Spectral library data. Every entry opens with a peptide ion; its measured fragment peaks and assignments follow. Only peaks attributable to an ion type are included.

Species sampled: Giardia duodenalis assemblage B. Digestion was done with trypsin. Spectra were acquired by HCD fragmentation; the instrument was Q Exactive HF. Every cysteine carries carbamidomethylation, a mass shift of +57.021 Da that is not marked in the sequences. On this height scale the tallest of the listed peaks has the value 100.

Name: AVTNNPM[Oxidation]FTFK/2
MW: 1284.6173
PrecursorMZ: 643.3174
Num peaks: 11
104.053 22 imm M
120.081 100 imm F
129.102 92 y1-H2O
130.086 33 y1-NH3
143.118 95 a2
147.113 65 y1
171.113 58 b2
395.229 12 y3
722.388 33 y6-CH4SO
786.384 55 y6
1051.515 13 y9-CH4SO
How sure: 99%

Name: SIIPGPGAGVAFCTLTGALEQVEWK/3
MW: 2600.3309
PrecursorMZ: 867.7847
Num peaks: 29
197.129 7 int(TL-H2O)
199.181 9 int(II-CO)
201.123 100 b2
215.140 11 int(TL)
227.176 9 int(II)
228.135 9 int(QV)
230.114 6 int(TGA)
243.132 8 int(LE)
309.157 7 int(PGPG)
314.207 34 b3
333.192 47 y2
380.194 14 int(PGPGA)
437.213 6 int(PGPGAG)
444.225 21 y3-H2O
462.235 17 y3
561.304 17 y4
689.359 16 y5
800.385 7 y6-H2O
818.403 34 y6
920.513 8 b11
931.481 22 y7
1002.518 14 y8
1059.546 51 y9
1067.540 11 y20++
1136.065 10 y22-NH3++
1160.594 49 y10
1273.677 8 y11
1328.669 8 b14
1374.725 8 y12
How sure: 99%